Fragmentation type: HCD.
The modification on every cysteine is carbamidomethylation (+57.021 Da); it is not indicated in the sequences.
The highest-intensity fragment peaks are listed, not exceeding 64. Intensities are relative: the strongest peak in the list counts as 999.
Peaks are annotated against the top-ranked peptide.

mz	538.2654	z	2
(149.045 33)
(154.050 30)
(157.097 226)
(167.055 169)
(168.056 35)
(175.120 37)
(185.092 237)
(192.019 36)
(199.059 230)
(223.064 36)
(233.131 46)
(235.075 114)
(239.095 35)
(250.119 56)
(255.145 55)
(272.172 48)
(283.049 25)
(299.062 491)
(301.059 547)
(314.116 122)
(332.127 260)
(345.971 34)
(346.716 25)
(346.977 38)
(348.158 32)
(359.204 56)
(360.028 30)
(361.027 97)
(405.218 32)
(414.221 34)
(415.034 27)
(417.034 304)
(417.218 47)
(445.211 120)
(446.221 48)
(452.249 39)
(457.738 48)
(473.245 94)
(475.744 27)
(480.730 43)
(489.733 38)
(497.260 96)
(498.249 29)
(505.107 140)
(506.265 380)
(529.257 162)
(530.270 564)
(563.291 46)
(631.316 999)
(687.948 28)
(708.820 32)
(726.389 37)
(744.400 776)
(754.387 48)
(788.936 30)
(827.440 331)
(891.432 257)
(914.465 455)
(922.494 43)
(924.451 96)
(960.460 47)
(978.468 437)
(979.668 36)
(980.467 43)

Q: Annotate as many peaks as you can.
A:
631.316 → y6
744.400 → y7
530.270 → y5
914.465 → y9-CH4SO
978.468 → y9
506.265 → parent-CH4SO++
827.440 → y8-CH4SO
332.127 → b3
891.432 → y8
185.092 → b2
157.097 → a2
529.257 → parent-H2O++
314.116 → b3-H2O
445.211 → b4
235.075 → int. SM[Oxidation]
473.245 → y4
359.204 → y3
255.145 → y2-NH3
457.738 → y9-CH4SO++
446.221 → y8++
272.172 → y2
960.460 → y9-H2O
417.218 → a4
480.730 → y9-H2O++
489.733 → y9++
175.120 → y1
726.389 → y7-H2O
414.221 → y8-CH4SO++
348.158 → int. SM[Oxidation]L

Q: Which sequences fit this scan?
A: PSM[Oxidation]LTGNSPR (confidence 99%)